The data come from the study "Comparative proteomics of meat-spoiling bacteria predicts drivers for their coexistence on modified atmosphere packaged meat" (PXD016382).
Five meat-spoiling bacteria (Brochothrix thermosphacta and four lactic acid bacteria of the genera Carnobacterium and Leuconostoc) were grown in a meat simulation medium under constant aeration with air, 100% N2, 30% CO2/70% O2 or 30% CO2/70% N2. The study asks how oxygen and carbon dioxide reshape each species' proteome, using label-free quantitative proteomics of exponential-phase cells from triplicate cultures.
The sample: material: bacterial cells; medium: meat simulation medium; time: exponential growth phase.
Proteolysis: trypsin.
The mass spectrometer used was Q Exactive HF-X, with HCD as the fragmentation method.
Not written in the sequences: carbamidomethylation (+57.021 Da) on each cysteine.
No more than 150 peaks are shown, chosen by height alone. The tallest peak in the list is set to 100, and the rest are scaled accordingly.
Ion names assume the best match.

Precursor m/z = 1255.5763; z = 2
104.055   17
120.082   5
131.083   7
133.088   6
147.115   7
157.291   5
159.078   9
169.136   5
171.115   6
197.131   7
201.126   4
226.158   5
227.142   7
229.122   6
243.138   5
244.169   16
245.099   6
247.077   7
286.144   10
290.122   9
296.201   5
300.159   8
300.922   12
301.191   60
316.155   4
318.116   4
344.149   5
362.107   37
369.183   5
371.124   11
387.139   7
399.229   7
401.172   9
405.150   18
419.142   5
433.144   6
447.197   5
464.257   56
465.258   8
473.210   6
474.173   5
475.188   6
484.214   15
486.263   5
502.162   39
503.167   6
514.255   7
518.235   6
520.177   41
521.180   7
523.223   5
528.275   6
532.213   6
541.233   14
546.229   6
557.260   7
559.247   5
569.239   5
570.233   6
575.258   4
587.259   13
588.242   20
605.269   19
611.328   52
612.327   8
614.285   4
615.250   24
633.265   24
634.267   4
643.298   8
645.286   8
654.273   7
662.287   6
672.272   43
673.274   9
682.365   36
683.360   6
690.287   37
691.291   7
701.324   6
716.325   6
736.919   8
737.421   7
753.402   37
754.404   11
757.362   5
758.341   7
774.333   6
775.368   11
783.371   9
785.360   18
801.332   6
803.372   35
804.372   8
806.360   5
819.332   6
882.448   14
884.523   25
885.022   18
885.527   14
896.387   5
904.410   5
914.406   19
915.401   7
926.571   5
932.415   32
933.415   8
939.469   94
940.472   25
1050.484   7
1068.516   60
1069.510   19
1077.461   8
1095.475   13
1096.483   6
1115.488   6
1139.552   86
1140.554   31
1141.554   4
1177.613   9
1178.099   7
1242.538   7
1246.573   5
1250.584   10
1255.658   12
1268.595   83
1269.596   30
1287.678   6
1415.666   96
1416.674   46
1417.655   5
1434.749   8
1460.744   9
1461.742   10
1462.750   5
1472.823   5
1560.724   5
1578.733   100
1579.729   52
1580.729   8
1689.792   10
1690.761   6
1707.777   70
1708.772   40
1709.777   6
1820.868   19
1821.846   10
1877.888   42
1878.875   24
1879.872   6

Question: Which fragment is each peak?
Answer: y1 +K = 147.115, y2 +P = 244.169, y3 +G = 301.191, y4 +Y = 464.257, y5 +F = 611.328, y6 +A = 682.365, y7 +A = 753.402, y8 +E = 882.448, y9 +G = 939.469, y10 +E = 1068.516, y11 +A = 1139.552, y12 +E = 1268.595, y13 +F = 1415.666, y14 +Y = 1578.733, y15 +E = 1707.777, y16 +L = 1820.868, y17 +G = 1877.888, b2 +SA = 159.078, b3 +M = 290.122, b4 +D = 405.150, b5 +D = 520.177, b6 +L = 633.265, b7 +G = 690.287, b8 +L = 803.372, b9 +E = 932.415, b10 +Y = 1095.475, y2-H2O = 226.158, y2-NH3 = 227.142, y12-H2O = 1250.584, y14-H2O = 1560.724, y15-NH3 = 1690.761, b4-H2O = 387.139, b5-H2O = 502.162, b6-H2O = 615.250, b7-H2O = 672.272, b8-H2O = 785.360, b9-H2O = 914.406, b10-H2O = 1077.461, a2 = 131.083, a6 = 605.269, a7 = 662.287, p-H2O++ = 1246.573, LG internal = 171.115, DL-CO internal = 201.126, DL internal = 229.122, LE internal = 243.138, MD internal = 247.077, DLG internal = 286.144, GLE internal = 300.159, AMD internal = 318.116, DDL internal = 344.149, MDD internal = 362.107, DLGL internal = 399.229, DDLG internal = 401.172, AMDD internal = 433.144, Imm-M = 104.055, Imm-F = 120.082, y4 13C = 465.258, b5-H2O 13C = 503.167, b5 13C = 521.180, y5 13C = 612.327, b6 13C = 634.267, b7-H2O 13C = 673.274, b7 13C = 691.291, y7 13C = 754.404, b8 13C = 804.372, b9 13C = 933.415, y9 13C = 940.472, y10 13C = 1069.510, b10 13C = 1096.483, y11 13C = 1140.554, y11 13C2 = 1141.554, y12 13C = 1269.596, y13 13C = 1416.674, y14 13C = 1579.729, y14 13C2 = 1580.729, y15 13C = 1708.772, y15 13C2 = 1709.777, y17 13C = 1878.875, y17 13C2 = 1879.872

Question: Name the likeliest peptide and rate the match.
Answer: SAMDDLGLEYFEAEGEAAFYGPK, secure, 99%

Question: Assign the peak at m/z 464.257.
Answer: The identity of the m/z 464.257 peak is y4: the last 4 residues (YGPK), charge 1+.

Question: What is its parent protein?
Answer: Threonine--tRNA ligase (thrS, A0A2X0S0J4, Brochothrix thermosphacta), residues 446 to 468.

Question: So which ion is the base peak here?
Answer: m/z 1578.733 corresponds to y14, i.e. the last 14 residues (YFEAEGEAAFYGPK), charge 1+.